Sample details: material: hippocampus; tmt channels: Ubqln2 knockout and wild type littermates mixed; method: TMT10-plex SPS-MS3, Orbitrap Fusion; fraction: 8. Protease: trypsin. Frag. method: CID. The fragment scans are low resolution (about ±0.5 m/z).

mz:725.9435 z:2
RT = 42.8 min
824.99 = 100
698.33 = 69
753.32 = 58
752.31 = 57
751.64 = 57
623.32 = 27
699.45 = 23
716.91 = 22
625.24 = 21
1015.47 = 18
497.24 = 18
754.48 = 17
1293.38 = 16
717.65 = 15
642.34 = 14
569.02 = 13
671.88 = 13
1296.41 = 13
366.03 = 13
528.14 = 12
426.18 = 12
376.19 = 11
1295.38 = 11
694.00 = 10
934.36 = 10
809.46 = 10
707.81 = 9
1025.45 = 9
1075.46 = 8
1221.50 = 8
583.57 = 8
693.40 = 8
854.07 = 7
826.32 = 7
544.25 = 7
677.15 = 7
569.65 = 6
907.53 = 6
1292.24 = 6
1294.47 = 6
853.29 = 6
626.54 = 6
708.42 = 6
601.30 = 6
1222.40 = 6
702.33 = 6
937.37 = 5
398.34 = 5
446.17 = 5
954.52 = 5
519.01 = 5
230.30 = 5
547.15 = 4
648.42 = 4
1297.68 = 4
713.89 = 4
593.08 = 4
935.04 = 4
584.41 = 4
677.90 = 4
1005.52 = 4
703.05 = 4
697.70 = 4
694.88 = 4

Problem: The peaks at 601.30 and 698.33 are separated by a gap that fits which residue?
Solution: The difference is 97.03, which corresponds to proline (P), residue mass 97.05.

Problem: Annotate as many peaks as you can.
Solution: 376.19 y1, 398.34 a2, 426.18 b2, 497.24 b3, 544.25 y3, 601.30 y4, 625.24 b4, 698.33 y5, 699.45 y5 13C, 716.91 precursor-H2O++, 717.65 precursor-NH3++, 753.32 b5, 754.48 b5 13C, 809.46 y6-NH3, 826.32 y6, 907.53 b7, 937.37 y7-NH3, 954.52 y7, 1025.45 y8, 1075.46 b9

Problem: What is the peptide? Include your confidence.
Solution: (tmt)-PVAQQPGPAK(tmt) 99%

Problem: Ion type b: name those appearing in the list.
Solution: b2, b3, b4, b5, b7 and b9.

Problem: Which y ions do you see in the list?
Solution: y1, y3, y4, y5, y6, y7 and y8.